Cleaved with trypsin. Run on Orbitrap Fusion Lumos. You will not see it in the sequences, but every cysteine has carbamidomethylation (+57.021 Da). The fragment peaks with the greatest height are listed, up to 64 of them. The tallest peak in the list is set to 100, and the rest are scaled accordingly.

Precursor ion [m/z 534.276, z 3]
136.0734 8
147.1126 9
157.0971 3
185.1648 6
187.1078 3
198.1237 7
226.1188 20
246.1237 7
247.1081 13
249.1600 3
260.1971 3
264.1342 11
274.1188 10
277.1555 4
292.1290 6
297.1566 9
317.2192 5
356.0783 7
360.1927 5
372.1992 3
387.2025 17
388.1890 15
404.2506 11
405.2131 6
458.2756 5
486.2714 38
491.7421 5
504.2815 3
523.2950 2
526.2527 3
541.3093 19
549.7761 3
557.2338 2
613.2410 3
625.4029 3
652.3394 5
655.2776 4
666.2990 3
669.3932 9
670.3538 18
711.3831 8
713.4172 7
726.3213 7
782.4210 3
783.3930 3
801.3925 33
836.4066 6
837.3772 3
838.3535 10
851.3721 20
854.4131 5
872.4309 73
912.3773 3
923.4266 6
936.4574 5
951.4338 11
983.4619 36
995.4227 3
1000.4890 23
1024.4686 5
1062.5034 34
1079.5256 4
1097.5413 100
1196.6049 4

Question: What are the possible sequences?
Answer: QYLVPQAMEHSGLK - 0.99

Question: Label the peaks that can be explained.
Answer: [(136.0734, "immonium Y"), (147.1126, "y1"), (198.1237, "internal PQ-CO"), (226.1188, "internal PQ"), (249.1600, "internal YL-CO"), (260.1971, "y2"), (264.1342, "a2"), (274.1188, "b2-H2O"), (277.1555, "internal YL"), (292.1290, "b2"), (297.1566, "internal PQA"), (317.2192, "y3"), (387.2025, "b3-H2O"), (388.1890, "b3-NH3"), (404.2506, "y4"), (405.2131, "b3"), (486.2714, "b4-H2O"), (491.7421, "y9-H2O 2+"), (504.2815, "b4"), (523.2950, "y5-H2O"), (541.3093, "y5"), (652.3394, "y6-H2O"), (670.3538, "y6"), (711.3831, "b6-H2O"), (782.4210, "b7-H2O"), (801.3925, "y7"), (854.4131, "y8-H2O"), (872.4309, "y8"), (983.4619, "y9-NH3"), (1000.4890, "y9"), (1079.5256, "y10-H2O"), (1097.5413, "y10"), (1196.6049, "y11")]

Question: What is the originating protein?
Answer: Lon protease homolog, mitochondrial (g.29287, A0A1B6G104, Cuerna arida), residues 690 to 703 (shared; other genes: 1).